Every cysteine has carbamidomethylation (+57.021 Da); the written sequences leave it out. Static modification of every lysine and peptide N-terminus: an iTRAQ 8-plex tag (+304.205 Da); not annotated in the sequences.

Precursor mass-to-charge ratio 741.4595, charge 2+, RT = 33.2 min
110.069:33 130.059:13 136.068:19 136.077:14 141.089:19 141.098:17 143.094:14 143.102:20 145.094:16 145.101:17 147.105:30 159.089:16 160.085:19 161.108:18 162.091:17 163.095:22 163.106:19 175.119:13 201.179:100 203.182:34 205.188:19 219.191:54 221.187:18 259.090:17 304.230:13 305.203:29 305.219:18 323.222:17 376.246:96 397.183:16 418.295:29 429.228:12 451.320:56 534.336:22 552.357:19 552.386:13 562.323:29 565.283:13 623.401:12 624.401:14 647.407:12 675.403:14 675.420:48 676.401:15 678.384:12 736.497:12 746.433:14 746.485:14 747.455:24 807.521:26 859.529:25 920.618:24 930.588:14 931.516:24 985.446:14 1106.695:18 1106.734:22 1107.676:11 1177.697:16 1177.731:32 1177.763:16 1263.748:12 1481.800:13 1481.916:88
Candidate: AWLALATK (99%)
Theoretical neutral mass: 1480.9227 Da; Error: -12.3 ppm; Intensity explained: 28%; Bond coverage: 7 of 7; From protein: ERBB-3 BINDING PROTEIN 1 (Ahy_A02g006661, A0A445AKL9); Position in protein: 350-357; Organism: Arachis hypogaea; Measured neutral mass: 1480.904 Da; Stretches of unproven order: none
Peak identities: 159.089 (immonium W) | 376.246 (b(1)) | 451.320 (y(1)) | 534.336 (a(2)) | 552.357 (y(2)) | 562.323 (b(2)) | 623.401 (y(3)) | 647.407 (a(3)) | 675.420 (b(3)) | 736.497 (y(4)) | 807.521 (y(5)) | 859.529 (b(5)) | 920.618 (y(6)) | 930.588 (b(6)) | 1106.695 (y(7))

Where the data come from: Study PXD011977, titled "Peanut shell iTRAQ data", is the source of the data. Sample origin: Arachis hypogaea. Recorded for this sample: run type: fraction series; material: shell; extract: high-pH reversed-phase peptide fraction; itraq channels: mixed treatment conditions. Enzyme used for proteolysis: trypsin. For these measurements the instrument was TripleTOF 5600.